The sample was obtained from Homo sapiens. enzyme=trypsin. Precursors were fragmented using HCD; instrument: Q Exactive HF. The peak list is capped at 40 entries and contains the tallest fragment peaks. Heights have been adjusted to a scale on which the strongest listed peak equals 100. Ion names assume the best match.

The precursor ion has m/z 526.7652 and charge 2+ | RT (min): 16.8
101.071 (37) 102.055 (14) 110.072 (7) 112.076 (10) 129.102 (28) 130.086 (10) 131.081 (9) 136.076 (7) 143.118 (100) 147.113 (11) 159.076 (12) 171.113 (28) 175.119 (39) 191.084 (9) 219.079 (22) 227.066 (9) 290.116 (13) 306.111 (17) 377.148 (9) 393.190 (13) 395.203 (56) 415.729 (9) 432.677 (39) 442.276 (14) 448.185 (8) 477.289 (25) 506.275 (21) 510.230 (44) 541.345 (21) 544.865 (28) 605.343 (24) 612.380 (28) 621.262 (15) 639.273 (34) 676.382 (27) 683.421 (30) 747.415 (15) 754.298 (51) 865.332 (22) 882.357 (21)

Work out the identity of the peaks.
175.12,y1
683.42,y7-CH4SO
612.38,y6-CH4SO
676.38,y6
605.34,y5
506.28,y4
541.35,y5-CH4SO
306.11,b3
747.42,y7
442.28,y4-CH4SO
393.19,y3
290.12,int(AM(+15.99)A)
159.08,b2
377.15,b4
131.08,a2
448.19,b5

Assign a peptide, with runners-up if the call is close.
SAM(+15.99)AAVLAM(+15.99)R
Certainty: very strong, 99%
Further peaks fit a co-eluting peptide: GLQDEDGYR [z=2] - b2 171.11, y3 395.20, y4 510.23, y5 639.27, y6 754.30, y7 882.36